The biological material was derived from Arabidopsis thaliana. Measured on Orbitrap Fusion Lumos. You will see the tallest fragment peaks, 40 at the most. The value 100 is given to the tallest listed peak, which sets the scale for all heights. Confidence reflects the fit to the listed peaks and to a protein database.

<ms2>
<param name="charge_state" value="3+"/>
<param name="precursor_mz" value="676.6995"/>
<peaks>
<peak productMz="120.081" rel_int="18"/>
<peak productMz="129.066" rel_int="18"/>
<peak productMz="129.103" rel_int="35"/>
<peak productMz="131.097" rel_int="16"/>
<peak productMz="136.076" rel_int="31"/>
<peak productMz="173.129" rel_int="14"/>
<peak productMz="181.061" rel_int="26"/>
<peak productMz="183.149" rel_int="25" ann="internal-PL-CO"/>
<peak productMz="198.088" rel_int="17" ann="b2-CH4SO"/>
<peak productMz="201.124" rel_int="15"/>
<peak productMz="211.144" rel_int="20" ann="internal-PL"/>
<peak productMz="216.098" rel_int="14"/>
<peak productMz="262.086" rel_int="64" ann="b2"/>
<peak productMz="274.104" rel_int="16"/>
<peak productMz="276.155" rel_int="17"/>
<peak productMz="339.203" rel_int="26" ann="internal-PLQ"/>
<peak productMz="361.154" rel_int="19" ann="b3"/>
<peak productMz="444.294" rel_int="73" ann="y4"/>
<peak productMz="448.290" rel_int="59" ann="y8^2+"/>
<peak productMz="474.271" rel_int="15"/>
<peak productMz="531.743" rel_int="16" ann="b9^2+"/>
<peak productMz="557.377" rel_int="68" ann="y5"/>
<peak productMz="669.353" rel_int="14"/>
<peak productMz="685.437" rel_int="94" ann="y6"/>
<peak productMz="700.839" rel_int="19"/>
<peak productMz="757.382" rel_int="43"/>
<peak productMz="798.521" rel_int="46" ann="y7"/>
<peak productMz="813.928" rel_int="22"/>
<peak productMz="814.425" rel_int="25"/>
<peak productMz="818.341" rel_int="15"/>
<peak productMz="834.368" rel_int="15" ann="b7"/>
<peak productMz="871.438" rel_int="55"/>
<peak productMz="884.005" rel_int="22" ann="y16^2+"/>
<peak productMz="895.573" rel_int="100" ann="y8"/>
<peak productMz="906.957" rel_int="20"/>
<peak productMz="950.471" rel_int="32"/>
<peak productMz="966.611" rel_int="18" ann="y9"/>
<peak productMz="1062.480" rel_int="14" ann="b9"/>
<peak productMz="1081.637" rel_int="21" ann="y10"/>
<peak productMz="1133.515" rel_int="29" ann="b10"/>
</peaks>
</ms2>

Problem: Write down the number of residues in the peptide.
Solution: Residues: 18.

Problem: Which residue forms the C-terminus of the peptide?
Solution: R (arginine).

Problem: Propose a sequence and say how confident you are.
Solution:
- NM[+15.9949]VSEKEIDAPLQIGIVR (0.99)

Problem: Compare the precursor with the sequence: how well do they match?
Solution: The m/z should be 676.6980 in theory, so the error is +2.2 ppm.

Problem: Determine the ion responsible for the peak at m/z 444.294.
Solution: Assignment for m/z 444.294: y4, i.e. the last 4 residues (GIVR), charge 1+.

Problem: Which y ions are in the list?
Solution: y4, y5, y6, y7, y8, y9, y10 and y16.